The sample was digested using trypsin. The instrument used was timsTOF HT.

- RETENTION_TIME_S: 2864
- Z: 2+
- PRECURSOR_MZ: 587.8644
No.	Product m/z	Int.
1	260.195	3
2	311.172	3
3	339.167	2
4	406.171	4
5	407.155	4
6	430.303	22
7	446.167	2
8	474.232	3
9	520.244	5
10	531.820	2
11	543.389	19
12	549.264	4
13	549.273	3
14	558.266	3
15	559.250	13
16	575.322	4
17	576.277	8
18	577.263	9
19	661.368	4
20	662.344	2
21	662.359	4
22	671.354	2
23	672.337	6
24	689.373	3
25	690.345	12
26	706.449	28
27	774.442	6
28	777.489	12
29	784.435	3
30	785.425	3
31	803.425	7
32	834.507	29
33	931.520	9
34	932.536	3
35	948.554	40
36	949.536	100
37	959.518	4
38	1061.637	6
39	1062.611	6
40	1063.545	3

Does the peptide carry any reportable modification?
No, none.

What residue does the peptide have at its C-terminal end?
K = lysine.

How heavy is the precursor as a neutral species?
Result 1173.714 Da; calc: (m/z − 1.00728) × 2.

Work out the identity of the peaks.
| m/z | ion |
|---|---|
| 260.20 | y2+ |
| 406.17 | int. NGAY |
| 430.30 | y4+ |
| 543.39 | y5+ |
| 706.45 | y6+ |
| 777.49 | y7+ |
| 784.44 | b8-H2O+ |
| 785.43 | b8-NH3+ |
| 834.51 | y8+ |
| 931.52 | y9-NH3+ |
| 948.55 | y9+ |
| 1061.64 | y10+ |

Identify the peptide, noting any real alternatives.
LINGAYIGILK
ID confidence: firm, 99%
Other candidates: none

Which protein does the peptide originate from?
T9SS C-terminal target domain-containing protein (D1632_10965, A0A3M7LF37), residues 369 to 379; it is shared, with other genes numbering 1.

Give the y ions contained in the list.
y2, y4, y5, y6, y7, y8, y9 and y10.